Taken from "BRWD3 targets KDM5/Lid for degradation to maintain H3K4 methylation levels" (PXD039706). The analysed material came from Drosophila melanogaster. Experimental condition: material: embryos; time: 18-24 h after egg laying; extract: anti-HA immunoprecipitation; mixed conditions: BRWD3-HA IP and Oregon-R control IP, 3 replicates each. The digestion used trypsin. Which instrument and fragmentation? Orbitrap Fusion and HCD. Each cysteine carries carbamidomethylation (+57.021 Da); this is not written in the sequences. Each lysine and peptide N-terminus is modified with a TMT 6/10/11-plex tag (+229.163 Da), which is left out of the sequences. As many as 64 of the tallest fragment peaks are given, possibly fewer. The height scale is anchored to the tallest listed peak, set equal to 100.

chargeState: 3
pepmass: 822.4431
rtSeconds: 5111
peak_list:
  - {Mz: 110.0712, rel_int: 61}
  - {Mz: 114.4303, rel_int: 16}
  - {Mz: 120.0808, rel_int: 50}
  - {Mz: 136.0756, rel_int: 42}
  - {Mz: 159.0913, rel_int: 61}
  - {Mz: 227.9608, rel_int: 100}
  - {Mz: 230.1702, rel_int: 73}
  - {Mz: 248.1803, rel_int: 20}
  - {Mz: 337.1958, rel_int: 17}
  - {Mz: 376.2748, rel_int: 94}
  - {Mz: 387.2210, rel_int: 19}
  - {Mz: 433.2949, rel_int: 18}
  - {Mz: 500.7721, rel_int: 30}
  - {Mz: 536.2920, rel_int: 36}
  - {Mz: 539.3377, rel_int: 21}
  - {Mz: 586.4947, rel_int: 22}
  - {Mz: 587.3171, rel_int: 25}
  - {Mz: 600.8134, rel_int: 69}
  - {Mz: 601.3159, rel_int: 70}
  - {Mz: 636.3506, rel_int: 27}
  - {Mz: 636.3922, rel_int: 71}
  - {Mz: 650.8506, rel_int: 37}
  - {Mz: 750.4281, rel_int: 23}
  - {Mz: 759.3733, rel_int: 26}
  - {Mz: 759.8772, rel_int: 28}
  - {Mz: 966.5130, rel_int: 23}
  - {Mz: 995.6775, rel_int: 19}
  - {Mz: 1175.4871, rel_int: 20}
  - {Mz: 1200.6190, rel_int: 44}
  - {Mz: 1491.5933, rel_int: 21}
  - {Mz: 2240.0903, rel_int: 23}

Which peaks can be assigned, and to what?
| m/z | ion |
|---|---|
| 136.0756 | immonium Y |
| 159.0913 | immonium W |
| 230.1702 | cleaved tag |
| 376.2748 | y1 |
| 500.7721 | b6++ |
| 536.2920 | b7++ |
| 539.3377 | y2 |
| 600.8134 | b8++ |
| 601.3159 | b8++ M+1 |
| 636.3922 | y3 |
| 750.4281 | y4 |
| 966.5130 | y6 |
| 1200.6190 | b8 |

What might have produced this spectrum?
#1 RDAELWAEVLSESNPYK 0.99

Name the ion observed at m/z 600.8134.
Peak at m/z 600.8134, assigned b8++: the first 8 residues (RDAELWAE), charge 2+.

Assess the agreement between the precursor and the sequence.
Calculated m/z 822.4407 implies an error of +2.9 ppm.

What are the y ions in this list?
y1, y2, y3, y4 and y6.